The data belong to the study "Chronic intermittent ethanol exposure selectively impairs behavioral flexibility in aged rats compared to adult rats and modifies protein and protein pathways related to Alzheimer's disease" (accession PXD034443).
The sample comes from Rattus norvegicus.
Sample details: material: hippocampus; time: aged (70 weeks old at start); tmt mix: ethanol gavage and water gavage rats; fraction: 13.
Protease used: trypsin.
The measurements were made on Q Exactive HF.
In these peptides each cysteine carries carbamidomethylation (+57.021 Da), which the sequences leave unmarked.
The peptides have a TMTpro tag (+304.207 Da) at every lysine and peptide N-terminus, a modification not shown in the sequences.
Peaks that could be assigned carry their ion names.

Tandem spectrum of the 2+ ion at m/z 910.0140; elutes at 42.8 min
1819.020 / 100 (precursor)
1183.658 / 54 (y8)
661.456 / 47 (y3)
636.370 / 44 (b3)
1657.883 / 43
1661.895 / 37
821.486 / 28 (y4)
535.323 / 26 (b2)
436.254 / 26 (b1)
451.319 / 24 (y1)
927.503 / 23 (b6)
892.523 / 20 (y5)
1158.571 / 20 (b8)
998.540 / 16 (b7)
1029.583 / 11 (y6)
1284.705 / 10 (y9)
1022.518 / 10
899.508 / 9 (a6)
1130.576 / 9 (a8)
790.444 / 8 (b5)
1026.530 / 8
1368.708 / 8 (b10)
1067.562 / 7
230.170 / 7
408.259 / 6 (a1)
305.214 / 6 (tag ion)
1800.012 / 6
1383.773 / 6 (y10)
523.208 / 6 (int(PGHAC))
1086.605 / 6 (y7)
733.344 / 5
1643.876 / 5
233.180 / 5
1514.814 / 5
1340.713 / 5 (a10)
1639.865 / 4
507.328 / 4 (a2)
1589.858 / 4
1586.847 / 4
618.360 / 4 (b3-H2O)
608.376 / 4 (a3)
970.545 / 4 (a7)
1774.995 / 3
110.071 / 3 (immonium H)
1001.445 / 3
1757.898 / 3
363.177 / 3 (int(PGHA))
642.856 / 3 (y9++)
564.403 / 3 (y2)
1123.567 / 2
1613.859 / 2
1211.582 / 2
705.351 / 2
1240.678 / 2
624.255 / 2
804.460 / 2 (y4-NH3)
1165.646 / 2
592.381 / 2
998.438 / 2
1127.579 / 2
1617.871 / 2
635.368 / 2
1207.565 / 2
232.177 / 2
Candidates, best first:
  MVTPGHACPIK (prob. 0.99)
Modified residues: only the fixed ones | Elemental formula: C68[13C]14H137N17[15N]4O20S2 | Precursor mass error: -0.4 ppm | Explained intensity: 75% | Species: Rattus norvegicus